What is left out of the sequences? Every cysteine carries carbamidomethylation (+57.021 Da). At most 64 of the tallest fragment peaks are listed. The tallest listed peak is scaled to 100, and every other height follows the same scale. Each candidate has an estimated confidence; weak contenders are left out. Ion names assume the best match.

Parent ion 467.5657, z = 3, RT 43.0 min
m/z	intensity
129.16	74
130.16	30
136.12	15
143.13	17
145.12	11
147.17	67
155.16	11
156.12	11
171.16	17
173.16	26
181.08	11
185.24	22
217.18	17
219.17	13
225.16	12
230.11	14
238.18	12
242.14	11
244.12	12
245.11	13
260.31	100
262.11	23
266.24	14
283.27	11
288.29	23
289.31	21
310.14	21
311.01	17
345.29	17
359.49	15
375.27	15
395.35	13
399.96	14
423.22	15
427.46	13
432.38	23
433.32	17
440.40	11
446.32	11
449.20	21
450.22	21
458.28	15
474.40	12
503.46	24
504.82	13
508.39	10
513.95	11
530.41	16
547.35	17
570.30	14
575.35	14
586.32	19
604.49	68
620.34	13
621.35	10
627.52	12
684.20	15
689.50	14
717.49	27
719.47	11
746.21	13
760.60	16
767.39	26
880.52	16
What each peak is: {"y1 +K": 147.17, "y2 +I": 260.31, "y4 +GD": 432.38, "y5 +A": 503.46, "y6 +T": 604.49, "y7 +I": 717.49, "y7(2+)": 359.49, "y12(2+)": 627.52, "b2 +M(ox)N": 262.11, "b5 +IGD": 547.35, "y1-H2O": 129.16, "b8-H2O": 880.52, "b3 or y3": 375.27, "y10(2+) or b10(2+)": 513.95}
Plausible peptides:
1) M(ox)NIGDHITAGDIK [0.99]
Mods: oxidation on M1
Elemental formula: C58H97N17O21S
Calculated monoisotopic mass: 1399.6766 Da
Explained intensity: 39%
Bonds covered: 9 of 12
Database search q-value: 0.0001
Protein: Large ribosomal subunit protein bL25 (rplY, Q9RX88)
Protein's organism: Deinococcus radiodurans
Measured neutral mass: 1399.675 Da
Residues whose order the peaks leave open: I3-D5, G10-D11

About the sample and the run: The enzyme used for digestion was trypsin. Fragmentation technique: HCD. MS2 resolution: low (0.5 m/z tolerance).